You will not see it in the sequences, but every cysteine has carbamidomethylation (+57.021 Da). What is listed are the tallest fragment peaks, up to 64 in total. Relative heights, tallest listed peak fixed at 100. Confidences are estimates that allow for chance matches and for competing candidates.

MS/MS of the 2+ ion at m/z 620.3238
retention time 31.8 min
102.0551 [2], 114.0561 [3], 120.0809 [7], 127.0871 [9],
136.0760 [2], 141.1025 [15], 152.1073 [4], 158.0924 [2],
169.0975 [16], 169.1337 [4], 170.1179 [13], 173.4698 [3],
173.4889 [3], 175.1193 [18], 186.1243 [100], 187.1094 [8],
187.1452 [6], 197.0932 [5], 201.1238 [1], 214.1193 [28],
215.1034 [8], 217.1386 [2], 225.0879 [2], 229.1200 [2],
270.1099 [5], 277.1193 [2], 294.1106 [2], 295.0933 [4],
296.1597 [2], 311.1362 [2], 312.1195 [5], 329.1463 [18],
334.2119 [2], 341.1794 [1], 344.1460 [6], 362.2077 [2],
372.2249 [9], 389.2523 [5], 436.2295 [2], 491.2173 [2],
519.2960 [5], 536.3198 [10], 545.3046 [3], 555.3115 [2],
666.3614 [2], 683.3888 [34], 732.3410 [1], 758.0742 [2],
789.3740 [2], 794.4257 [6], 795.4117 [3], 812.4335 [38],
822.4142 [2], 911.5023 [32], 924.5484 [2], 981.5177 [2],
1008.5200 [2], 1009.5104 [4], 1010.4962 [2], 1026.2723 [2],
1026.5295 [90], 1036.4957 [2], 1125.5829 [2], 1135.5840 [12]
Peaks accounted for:
mz,ion
175.1193,y_1
389.2523,y_2
536.3198,y_3
683.3888,y_4
812.4335,y_5
911.5023,y_6
1026.5295,y_7
214.1193,b_2
329.1463,b_3
158.0924,y_1-NH3
372.2249,y_2-NH3
519.2960,y_3-NH3
666.3614,y_4-NH3
794.4257,y_5-H2O
795.4117,y_5-NH3
1008.5200,y_7-H2O
1009.5104,y_7-NH3
197.0932,b_2-NH3
311.1362,b_3-H2O
312.1195,b_3-NH3
186.1243,a_2
187.1094,int VD-CO
201.1238,int VE-CO
215.1034,int VD
229.1200,int VE
277.1193,int EF
334.2119,int FK[hydroxyisobutyryl]-CO
344.1460,int DVE
362.2077,int FK[hydroxyisobutyryl]
491.2173,int DVEF
102.0551,E immonium
120.0809,F immonium
Matches:
1. NVDVEFFK[hydroxyisobutyryl]R, highly likely, 90%
Mods: hydroxyisobutyrylation on K8 | Chemical formula: C57H86N14O17 | Monoisotopic mass: 1238.6295 Da | Precursor mass error: +2.8 ppm | Share of listed intensity explained: 78% | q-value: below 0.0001 | Precursor neutral mass: 1238.633 Da | Stretches of unproven order: N1-V2

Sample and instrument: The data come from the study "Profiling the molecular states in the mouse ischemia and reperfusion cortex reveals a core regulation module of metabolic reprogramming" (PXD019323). Taxon: Mus musculus. Enzyme: trypsin. The fragmentation method was HCD, and the measurements were made on Q Exactive Plus.